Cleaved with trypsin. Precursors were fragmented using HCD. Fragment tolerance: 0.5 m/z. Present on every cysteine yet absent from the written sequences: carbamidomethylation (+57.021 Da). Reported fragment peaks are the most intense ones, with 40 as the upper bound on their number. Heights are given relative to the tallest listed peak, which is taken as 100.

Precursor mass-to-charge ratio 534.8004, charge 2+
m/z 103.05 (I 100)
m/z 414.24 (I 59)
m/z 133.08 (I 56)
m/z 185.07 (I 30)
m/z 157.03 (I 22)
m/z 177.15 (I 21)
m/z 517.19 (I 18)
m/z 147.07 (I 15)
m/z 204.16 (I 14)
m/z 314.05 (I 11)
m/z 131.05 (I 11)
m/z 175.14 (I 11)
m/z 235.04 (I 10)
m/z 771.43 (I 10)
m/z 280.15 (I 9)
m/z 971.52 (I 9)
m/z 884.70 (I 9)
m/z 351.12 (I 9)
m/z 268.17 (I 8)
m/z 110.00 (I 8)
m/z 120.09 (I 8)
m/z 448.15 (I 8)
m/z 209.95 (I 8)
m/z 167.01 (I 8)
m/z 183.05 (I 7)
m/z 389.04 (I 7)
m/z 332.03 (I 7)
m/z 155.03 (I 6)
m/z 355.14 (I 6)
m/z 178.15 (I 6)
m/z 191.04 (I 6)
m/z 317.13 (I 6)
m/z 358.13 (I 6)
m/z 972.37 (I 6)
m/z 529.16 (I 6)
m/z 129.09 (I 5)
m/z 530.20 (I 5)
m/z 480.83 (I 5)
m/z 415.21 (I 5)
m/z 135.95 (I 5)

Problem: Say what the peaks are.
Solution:
y1	147.07
y3	317.13
y4	414.24
y5	529.16
y7	771.43
y9	971.52
b2	185.07
y1-H2O	129.09
b2-H2O	167.01
b3-H2O	280.15
a2	157.03
y4 isotope	415.21
y9 isotope	972.37

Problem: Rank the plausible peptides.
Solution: PSILEDPGIK
Chance of being right: 0.99
Alternatives: none